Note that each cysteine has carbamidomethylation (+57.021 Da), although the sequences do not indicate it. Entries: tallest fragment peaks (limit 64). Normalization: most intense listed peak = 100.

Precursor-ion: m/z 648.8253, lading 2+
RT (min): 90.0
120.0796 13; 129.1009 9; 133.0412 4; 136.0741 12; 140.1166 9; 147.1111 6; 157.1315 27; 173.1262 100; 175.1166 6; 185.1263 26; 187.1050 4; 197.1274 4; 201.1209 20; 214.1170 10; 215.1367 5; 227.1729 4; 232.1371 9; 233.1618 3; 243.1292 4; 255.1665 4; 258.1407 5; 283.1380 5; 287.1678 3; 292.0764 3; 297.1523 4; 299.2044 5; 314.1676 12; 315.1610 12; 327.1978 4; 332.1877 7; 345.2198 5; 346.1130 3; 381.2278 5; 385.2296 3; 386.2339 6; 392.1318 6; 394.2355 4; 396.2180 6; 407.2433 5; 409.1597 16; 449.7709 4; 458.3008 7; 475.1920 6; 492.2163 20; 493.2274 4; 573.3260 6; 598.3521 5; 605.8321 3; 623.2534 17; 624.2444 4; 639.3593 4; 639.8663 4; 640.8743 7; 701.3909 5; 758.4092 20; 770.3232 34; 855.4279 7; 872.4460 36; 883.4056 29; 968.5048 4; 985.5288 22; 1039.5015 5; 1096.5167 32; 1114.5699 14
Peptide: SIGGVIFMCNAK - 0.99
PTMs: only the fixed ones
Formula: C56H93N15O16S2
Monoisotopic mass: 1295.6366 Da
Backbone bonds with an ion: 9 of 11
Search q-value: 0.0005
Observed mass: 1295.636 Da
Peak assignments:
120.0796 13 = imm. F; 129.1009 9 = y1-H2O; 133.0412 4 = imm. C(cam); 136.0741 12 = n/a; 140.1166 9 = n/a; 147.1111 6 = y1; 157.1315 27 = n/a; 173.1262 100 = a2; 175.1166 6 = n/a; 185.1263 26 = n/a; 187.1050 4 = n/a; 197.1274 4 = n/a; 201.1209 20 = b2; 214.1170 10 = int(GGV); 215.1367 5 = n/a; 227.1729 4 = n/a; 232.1371 9 = n/a; 233.1618 3 = n/a; 243.1292 4 = n/a; 255.1665 4 = n/a; 258.1407 5 = b3; 283.1380 5 = n/a; 287.1678 3 = a4; 292.0764 3 = int(MC); 297.1523 4 = b4-H2O; 299.2044 5 = n/a; 314.1676 12 = n/a; 315.1610 12 = b4; 327.1978 4 = int(IGGV); 332.1877 7 = y3; 345.2198 5 = n/a; 346.1130 3 = int(CNA); 381.2278 5 = n/a; 385.2296 3 = n/a; 386.2339 6 = n/a; 392.1318 6 = n/a; 394.2355 4 = n/a; 396.2180 6 = b5-H2O; 407.2433 5 = n/a; 409.1597 16 = n/a; 449.7709 4 = n/a; 458.3008 7 = n/a; 475.1920 6 = y4-NH3; 492.2163 20 = y4; 493.2274 4 = n/a; 573.3260 6 = n/a; 598.3521 5 = n/a; 605.8321 3 = n/a; 623.2534 17 = y5; 624.2444 4 = n/a; 639.3593 4 = n/a; 639.8663 4 = n/a; 640.8743 7 = n/a; 701.3909 5 = n/a; 758.4092 20 = n/a; 770.3232 34 = y6; 855.4279 7 = n/a; 872.4460 36 = n/a; 883.4056 29 = y7; 968.5048 4 = n/a; 985.5288 22 = n/a; 1039.5015 5 = y9; 1096.5167 32 = y10; 1114.5699 14 = n/a

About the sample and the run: Sample details: organism: Nicotiana benthamiana. Digest: trypsin. MS/MS on Orbitrap Exploris 480, fragmentation by HCD.